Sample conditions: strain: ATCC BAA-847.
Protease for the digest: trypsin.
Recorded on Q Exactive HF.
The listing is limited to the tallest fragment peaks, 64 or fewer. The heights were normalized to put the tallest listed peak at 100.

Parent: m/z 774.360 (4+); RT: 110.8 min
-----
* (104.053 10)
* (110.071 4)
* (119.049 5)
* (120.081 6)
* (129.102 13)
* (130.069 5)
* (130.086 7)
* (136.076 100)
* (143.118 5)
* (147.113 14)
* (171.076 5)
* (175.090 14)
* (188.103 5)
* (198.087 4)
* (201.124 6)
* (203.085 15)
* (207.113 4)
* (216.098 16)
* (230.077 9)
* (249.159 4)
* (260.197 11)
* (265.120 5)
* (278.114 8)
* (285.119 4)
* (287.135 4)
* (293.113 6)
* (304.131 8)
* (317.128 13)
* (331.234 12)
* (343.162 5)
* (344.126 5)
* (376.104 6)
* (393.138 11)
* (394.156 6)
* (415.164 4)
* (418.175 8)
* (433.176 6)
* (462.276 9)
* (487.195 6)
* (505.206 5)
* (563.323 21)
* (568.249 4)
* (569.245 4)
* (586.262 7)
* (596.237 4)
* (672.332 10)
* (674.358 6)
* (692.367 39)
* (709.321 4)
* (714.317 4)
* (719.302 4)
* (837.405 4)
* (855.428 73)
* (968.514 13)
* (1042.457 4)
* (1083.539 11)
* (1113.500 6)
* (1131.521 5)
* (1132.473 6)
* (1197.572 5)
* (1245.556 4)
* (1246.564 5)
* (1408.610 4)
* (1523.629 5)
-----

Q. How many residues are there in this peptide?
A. The peptide is 28 residues long.

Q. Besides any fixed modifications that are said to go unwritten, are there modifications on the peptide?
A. None to report.

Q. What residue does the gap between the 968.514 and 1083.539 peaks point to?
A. Delta = 115.025; match: aspartate (D) (residue mass 115.027).

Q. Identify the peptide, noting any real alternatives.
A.
1. MANTSVDYINAHGTSTAYNDLYETMALK | 0.99

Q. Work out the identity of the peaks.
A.
  147.11 y1 +K
  260.20 y2 +L
  331.23 y3 +A
  462.28 y4 +M
  563.32 y5 +T
  692.37 y6 +E
  855.43 y7 +Y
  968.51 y8 +L
  1083.54 y9 +D
  1197.57 y10 +N
  203.09 b2 +MA
  317.13 b3 +N
  418.18 b4 +T
  505.21 b5 +S
  719.30 b7 +VD
  129.10 y1-H2O
  130.09 y1-NH3
  674.36 y6-H2O
  487.20 b5-H2O
  586.26 b6-H2O
  175.09 a2
  188.10 NT-CO internal
  198.09 NT-H2O internal
  216.10 NT internal
  230.08 ND internal
  265.12 YE-CO internal
  278.11 YN internal
  287.14 ANT internal
  293.11 YE internal
  304.13 TMA internal
  343.16 NDL internal
  393.14 YND internal
  433.18 ETMA internal
  104.05 immonium M
  110.07 immonium H
  136.08 immonium Y

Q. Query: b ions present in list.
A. b2, b3, b4, b5 and b7.